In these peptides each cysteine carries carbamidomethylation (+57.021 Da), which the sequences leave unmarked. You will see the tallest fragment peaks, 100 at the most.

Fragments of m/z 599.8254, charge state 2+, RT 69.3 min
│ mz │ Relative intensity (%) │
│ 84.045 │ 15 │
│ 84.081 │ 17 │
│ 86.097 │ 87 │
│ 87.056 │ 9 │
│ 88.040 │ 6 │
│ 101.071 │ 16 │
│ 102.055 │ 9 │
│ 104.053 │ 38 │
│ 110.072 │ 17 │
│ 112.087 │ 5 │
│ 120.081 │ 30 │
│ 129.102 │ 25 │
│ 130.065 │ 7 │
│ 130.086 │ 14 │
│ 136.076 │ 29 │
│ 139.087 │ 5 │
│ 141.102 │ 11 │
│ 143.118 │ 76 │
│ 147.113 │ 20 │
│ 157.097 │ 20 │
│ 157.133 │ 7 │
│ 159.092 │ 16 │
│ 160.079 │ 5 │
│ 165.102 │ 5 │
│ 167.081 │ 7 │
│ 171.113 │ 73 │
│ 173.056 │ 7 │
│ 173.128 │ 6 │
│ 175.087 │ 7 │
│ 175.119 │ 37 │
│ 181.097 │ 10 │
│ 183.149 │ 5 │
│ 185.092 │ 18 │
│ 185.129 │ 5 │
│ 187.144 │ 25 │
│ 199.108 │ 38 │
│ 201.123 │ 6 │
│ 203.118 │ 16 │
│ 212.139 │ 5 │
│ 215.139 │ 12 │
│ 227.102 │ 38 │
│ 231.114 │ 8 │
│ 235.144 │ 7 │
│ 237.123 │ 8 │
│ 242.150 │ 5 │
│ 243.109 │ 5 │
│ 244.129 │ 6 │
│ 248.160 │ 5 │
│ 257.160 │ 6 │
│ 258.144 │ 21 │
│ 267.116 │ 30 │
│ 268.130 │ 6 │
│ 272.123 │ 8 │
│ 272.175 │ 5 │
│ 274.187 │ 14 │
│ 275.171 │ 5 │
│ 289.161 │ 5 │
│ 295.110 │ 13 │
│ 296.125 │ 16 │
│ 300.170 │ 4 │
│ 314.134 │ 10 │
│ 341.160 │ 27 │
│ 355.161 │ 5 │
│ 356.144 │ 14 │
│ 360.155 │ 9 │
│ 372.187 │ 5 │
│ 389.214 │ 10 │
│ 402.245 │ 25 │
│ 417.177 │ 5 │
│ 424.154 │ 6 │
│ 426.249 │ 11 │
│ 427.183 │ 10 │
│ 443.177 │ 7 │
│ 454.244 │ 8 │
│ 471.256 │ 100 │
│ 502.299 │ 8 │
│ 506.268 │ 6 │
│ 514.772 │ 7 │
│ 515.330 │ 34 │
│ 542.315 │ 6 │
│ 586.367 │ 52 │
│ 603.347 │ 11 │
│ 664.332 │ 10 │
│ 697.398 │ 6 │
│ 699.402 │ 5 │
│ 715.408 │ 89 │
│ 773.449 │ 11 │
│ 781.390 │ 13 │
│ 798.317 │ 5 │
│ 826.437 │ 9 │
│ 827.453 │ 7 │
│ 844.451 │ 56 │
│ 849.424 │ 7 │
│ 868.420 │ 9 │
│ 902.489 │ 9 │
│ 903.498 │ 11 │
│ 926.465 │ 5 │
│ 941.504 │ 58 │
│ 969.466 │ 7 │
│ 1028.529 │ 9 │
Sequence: GLSPEEALQVR
Match confidence: 99%
Modifications: none
Chemical formula: C51H87N15O18
Intensity explained: 60%
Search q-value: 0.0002
Neutral mass: 1197.636 Da
Residues whose order the peaks leave open: G1-L2
Annotated peaks:
- 471.256: y_8++
- 715.408: y_6
- 86.097: imm L/I
- 143.118: a_2
- 171.113: b_2
- 941.504: y_8
- 844.451: y_7
- 586.367: y_5
- 199.108: int. PE-CO
- 227.102: int. PE
- 175.119: y_1
- 515.330: y_4
- 402.245: y_3
- 258.144: b_3
- 157.097: int. SP-CO
- 185.092: int. SP
- 101.071: imm Q
- 296.125: int. SPE-H2O
- 84.045: imm E-H2O
- 356.144: int. PEE
- 274.187: y_2
- 314.134: int. SPE
- 427.183: int. PEEA
- 1028.529: y_9
- 826.437: y_7-H2O
- 102.055: imm E
- 514.772: y_9++
- 443.177: int. SPEE
- 167.081: int. SP-H2O
- 157.133: int. AL-CO
- 201.123: int. LS
- 257.160: y_2-NH3
- 173.128: int. LS-CO
- 697.398: y_6-H2O
- 242.150: int. LQ
- 112.087: imm R-NH3
- 185.129: int. AL

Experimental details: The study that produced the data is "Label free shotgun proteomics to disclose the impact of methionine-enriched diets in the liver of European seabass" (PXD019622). This one is from Dicentrarchus labrax. Recorded for this sample: material: liver; time: 85 days of feeding. Digest: trypsin. Analysis was carried out on Q Exactive.